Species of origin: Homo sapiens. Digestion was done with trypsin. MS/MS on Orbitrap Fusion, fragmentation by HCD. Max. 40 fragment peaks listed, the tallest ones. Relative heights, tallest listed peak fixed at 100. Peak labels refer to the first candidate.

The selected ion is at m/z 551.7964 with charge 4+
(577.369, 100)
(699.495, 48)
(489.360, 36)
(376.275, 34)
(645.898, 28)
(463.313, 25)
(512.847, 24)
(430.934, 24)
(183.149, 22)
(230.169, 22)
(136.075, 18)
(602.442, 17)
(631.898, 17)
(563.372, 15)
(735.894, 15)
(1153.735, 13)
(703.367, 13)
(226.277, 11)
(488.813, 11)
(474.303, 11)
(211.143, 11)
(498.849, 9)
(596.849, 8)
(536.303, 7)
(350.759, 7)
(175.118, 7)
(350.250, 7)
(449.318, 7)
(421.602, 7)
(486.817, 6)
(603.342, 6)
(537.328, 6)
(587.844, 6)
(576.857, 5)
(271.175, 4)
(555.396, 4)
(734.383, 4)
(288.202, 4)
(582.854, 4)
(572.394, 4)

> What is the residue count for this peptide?
The peptide is 14 residues long.

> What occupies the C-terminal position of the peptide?
R = arginine.

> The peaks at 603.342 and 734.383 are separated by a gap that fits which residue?
The gap amounts to 131.041; the matching residue is methionine (M) at residue mass 131.040.

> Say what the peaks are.
136.08: imm. Y
175.12: y1
230.17: whole tag
271.18: y2-NH3
288.20: y2
474.30: y4
488.81: b4²⁺
587.84: b6-H2O²⁺
596.85: b6²⁺
603.34: y5
734.38: y6
735.89: b8²⁺

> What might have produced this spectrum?
[TMT6plex]-FK[TMT6plex]LEESYDMESVLR
Estimated probability: 0.99
Close rivals: none

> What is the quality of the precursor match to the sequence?
The error is -1.6 ppm relative to the theoretical m/z of 551.7973.

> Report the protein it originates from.
Serpin B6 (SERPINB6, P35237), residues 274 to 287.

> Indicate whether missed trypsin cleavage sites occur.
The chain stayed uncut after K2, which makes 1.